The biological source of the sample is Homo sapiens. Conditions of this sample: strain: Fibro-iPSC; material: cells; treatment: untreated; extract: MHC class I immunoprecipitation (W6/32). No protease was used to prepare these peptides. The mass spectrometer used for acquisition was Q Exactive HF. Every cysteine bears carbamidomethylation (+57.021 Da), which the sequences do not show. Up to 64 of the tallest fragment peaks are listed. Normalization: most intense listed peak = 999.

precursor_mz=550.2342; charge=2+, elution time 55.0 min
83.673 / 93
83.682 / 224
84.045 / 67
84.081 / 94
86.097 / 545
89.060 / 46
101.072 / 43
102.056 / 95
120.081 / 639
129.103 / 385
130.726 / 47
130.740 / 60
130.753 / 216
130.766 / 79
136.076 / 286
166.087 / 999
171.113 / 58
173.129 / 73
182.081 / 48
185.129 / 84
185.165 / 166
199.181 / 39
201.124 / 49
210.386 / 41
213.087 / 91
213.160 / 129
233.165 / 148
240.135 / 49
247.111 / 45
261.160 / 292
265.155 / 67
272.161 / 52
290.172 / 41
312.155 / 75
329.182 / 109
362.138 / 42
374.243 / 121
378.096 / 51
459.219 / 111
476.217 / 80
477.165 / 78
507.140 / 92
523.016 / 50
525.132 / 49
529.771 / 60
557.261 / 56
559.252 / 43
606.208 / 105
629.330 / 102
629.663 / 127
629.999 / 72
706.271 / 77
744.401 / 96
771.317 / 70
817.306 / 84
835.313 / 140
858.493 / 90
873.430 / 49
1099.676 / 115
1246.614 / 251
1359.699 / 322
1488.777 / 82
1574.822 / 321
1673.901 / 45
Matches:
1) TQVM[Oxidation]DDEVF	99%
Molecular formula: C46H70N10O19S; Calculated mass: 1098.4539 Da; Precursor mass error: -0.1 ppm; Explained intensity: 34%; Protein: Microsomal glutathione S-transferase 1 (MGST1, P10620); Residues: 5-13; Taxon: Homo sapiens; Measured neutral mass: 1098.454 Da
Fragment matches: imm E-H2O = 84.045; imm Q = 101.072; imm E = 102.056; imm F = 120.081; y1 = 166.087; b2-NH3 = 213.087; y2 = 265.155; b3-NH3 = 312.155; b3 = 329.182; VM[Oxidation]D internal = 362.138; M[Oxidation]DD internal = 378.096; b4 = 476.217; VM[Oxidation]DD internal = 477.165; M[Oxidation]DDE internal = 507.140; b6 = 706.271; b7-CH4SO = 771.317; b7-H2O = 817.306; b7 = 835.313